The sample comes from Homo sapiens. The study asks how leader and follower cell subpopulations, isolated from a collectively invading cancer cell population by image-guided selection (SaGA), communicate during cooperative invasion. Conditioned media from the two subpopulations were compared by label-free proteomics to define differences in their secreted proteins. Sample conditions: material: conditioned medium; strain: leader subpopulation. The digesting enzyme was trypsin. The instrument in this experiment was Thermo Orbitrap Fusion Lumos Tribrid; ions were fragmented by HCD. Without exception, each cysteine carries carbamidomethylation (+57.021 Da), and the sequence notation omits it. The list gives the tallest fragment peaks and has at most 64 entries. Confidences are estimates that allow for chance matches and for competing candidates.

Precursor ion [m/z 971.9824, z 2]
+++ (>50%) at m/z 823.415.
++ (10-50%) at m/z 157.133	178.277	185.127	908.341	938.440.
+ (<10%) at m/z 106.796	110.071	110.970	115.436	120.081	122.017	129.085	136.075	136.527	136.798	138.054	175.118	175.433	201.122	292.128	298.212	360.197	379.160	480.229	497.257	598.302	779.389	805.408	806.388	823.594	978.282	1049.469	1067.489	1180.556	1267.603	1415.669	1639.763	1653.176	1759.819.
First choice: ALLSSGFSLEDPQTHANR
Assignment confidence: 99%
Close rivals: nothing close
Modifications: none
Formula: C83H131N25O29
Precursor mass error: -2.2 ppm
Explained intensity: 71%
Backbone bonds with an ion: 11 of 17
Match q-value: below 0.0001
Taxon: Homo sapiens
Measured neutral mass: 1941.950 Da
Peptide ends: one end was not made by the enzyme
Order not shown by the fragments: A1-L2, S4-F7, P12-Q13, A16-N17
Fragment matches: y1 +R at 175.12, y3 +AN at 360.20, y4 +H at 497.26, y5 +T at 598.30, y7 +PQ at 823.42, y8 +D at 938.44, y9 +E at 1067.49, y10 +L at 1180.56, y11 +S at 1267.60, b2 +AL at 185.13, b3 +L at 298.21, y4-17 at 480.23, y7-18 at 805.41, y7-17 at 806.39, y9-18 at 1049.47, a2 at 157.13, internal-LS at 201.12, internal-SGF at 292.13, internal-SSGF at 379.16, imm(H) at 110.07, imm(F) at 120.08